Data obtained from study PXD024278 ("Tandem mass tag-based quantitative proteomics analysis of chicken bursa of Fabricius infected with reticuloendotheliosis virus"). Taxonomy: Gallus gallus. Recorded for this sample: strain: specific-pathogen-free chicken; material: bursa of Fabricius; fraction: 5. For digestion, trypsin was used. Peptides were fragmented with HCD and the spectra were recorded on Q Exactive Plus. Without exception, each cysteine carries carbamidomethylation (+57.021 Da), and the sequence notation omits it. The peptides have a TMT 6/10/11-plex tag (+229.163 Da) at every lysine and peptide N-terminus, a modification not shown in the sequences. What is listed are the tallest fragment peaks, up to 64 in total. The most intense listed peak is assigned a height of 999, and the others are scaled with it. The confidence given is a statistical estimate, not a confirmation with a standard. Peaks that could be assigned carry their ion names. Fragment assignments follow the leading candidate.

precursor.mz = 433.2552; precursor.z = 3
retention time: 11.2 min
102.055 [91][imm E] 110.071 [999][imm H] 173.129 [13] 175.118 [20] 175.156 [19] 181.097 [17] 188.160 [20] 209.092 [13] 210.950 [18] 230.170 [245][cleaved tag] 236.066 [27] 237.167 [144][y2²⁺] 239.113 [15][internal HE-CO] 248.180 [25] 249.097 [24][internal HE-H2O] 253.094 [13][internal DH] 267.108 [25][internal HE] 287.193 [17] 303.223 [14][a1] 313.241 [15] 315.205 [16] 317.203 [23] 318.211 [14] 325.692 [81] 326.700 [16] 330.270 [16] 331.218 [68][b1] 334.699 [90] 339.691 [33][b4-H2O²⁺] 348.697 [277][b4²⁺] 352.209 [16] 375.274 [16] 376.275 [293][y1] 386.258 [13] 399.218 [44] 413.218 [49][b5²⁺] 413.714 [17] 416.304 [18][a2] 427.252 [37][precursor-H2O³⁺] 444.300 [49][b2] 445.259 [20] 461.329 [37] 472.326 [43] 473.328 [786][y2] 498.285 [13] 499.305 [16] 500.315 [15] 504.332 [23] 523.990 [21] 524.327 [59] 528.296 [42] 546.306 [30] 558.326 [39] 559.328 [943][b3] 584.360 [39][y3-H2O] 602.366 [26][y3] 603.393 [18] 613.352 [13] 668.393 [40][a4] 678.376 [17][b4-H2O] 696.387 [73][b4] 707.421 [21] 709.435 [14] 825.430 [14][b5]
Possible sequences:
* TLDHEPK (0.99)
Modified residues: only the fixed ones
Chemical formula: C52[13C]8H98N12[15N]2O17
Monoisotopic mass: 1296.7443 Da
Mass error: -0.4 ppm
Share of listed intensity explained: 81%
Bond coverage: 6 of 6
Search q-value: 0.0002
From protein: Glutamine synthetase (GLUL, P16580)
Residues: 46-52
Organism: Gallus gallus
Measured neutral mass: 1296.744 Da
Residues whose order the peaks leave open: none